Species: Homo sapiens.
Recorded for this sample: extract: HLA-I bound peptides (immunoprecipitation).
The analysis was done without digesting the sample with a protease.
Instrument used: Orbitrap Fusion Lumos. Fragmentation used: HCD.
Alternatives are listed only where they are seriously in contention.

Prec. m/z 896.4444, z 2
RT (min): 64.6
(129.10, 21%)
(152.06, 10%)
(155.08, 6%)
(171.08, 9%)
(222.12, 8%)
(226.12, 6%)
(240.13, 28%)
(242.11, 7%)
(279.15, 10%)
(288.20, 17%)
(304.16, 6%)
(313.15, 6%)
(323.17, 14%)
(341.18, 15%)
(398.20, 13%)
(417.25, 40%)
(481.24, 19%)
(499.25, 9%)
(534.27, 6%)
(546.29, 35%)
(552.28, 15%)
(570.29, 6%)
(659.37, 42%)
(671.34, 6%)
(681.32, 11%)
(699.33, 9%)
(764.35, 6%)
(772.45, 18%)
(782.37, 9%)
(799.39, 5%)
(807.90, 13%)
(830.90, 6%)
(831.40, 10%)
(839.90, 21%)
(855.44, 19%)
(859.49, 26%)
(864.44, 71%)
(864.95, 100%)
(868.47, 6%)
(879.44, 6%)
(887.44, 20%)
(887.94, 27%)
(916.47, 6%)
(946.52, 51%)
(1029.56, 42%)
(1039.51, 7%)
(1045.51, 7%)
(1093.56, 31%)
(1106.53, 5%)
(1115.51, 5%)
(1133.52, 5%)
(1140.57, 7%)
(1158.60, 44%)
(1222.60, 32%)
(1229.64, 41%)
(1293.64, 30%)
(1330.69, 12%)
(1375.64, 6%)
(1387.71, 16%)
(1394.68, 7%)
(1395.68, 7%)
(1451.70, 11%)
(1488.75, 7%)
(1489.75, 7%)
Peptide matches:
1. [Gln->pyro-Glu]-QKTGTAEM[Oxidation]SSILEERI - very high
Formula: C74H126N20O29S
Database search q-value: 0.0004
Order taken from the database: Q1-K2
Marked peaks: 864.95 (parent-CH4SO++ isotope), 864.44 (parent-CH4SO++), 946.52 (y8), 1158.60 (y10-CH4SO), 1029.56 (y9-CH4SO), 659.37 (y5), 1229.64 (y11-CH4SO), 417.25 (y3), 546.29 (y4), 1222.60 (y10), 1093.56 (y9), 1293.64 (y11), 240.13 (b2), 887.94 (parent-H2O++ isotope), 859.49 (y7), 887.44 (parent-H2O++), 481.24 (b5-H2O), 772.45 (y6), 288.20 (y2), 1387.71 (y13-CH4SO), 552.28 (b6-H2O), 341.18 (b3), 323.17 (b3-H2O), 398.20 (b4), 1330.69 (y12-CH4SO), 681.32 (b7-H2O), 1451.70 (y13), 831.40 (b15++ isotope), 699.33 (b7), 782.37 (b8-CH4SO), 499.25 (b5), 222.12 (b2-H2O), 1395.68 (y12 isotope), 1394.68 (y12), 1489.75 (y14-CH4SO isotope), 1488.75 (y14-CH4SO), 570.29 (b6), 830.90 (b15++), 1375.64 (b13), 671.34 (a7), 1115.51 (b11-H2O), 1133.52 (b11)